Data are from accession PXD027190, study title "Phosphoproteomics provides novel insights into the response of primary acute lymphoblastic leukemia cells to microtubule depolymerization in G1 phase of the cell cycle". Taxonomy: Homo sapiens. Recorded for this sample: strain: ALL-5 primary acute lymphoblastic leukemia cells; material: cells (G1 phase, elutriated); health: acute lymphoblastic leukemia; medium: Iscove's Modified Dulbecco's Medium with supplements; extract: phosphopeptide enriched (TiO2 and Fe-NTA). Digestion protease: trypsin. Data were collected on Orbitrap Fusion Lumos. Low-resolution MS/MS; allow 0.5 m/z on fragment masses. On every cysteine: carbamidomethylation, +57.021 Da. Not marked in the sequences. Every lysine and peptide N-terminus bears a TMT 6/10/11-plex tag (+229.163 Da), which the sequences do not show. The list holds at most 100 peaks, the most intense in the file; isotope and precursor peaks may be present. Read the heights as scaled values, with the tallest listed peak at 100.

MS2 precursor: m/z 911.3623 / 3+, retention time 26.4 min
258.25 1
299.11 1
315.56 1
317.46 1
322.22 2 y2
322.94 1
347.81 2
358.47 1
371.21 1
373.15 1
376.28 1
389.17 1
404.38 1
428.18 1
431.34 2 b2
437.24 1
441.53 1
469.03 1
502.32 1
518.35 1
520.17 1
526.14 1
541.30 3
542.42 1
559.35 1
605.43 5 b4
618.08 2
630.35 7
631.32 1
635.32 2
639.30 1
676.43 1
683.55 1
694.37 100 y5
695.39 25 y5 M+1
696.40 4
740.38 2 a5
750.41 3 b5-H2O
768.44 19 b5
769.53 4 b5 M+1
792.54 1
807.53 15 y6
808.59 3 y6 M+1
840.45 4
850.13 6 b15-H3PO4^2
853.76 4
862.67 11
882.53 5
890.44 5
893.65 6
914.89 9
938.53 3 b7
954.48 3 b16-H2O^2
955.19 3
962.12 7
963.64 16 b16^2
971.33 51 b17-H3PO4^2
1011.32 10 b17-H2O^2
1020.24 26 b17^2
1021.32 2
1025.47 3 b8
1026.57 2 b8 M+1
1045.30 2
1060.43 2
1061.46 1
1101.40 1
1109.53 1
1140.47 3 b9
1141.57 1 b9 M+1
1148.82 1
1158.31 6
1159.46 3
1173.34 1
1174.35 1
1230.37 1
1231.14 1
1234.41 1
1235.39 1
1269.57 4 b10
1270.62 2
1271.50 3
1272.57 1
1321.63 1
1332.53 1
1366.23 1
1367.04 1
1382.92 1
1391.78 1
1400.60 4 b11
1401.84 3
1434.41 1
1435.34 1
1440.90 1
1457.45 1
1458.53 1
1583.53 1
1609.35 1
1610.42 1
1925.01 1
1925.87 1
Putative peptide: SNSSYLGSDEMGS[Phospho]GDELPCDM[Oxidation]R 99%
Molecular formula: C102[13C]4H168N28[15N]O47PS3
Error: -0.0 ppm
Explained intensity: 70%
Backbone bonds with an ion: 11 of 21
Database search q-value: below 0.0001
Organism: Homo sapiens
Order not shown by the fragments: S1-N2, L6-G7, G12-E16, P18-D20, M21-R22